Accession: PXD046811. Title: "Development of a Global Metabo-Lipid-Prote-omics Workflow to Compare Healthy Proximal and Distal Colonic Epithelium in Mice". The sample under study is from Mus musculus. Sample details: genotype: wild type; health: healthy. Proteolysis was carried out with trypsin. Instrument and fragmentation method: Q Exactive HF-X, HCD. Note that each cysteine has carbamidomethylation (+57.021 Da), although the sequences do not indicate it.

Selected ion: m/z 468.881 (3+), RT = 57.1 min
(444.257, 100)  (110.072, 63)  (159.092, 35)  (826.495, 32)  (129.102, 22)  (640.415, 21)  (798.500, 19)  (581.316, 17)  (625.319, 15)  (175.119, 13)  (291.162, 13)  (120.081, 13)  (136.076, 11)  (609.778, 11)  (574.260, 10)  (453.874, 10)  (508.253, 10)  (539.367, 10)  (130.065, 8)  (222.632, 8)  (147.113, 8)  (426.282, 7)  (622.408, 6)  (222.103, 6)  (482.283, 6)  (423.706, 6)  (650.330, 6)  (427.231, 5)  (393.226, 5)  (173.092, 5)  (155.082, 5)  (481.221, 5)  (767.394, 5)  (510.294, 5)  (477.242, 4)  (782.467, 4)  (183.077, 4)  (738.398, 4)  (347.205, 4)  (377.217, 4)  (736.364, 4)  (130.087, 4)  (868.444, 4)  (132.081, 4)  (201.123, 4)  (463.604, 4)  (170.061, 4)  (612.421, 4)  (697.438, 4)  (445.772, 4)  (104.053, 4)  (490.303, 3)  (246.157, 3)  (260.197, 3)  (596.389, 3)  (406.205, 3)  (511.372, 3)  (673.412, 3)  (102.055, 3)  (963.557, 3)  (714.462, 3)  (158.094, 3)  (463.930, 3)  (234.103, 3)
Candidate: WAWDQEEERR
P(correct): 0.90
Mods: none | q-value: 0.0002 | Neutral mass: 1403.621 Da | Order not fixed by the main ion series: Q5-R9
Peak assignments: {"102.06": "immonium E", "158.09": "y1-NH3", "159.09": "immonium W", "175.12": "y1", "423.71": "y6^2", "481.22": "y7^2", "574.26": "y8^2", "609.78": "y9^2"}
Probable second peptide in the scan: RVGIITWHPTAR (3+, m/z 469.60): y2 246.16, y3 347.21, b4 426.28, y4 444.26, b5 539.37, y5 581.32, b6 640.42, y6 767.39, b7 826.50, y7 868.44, b8 963.56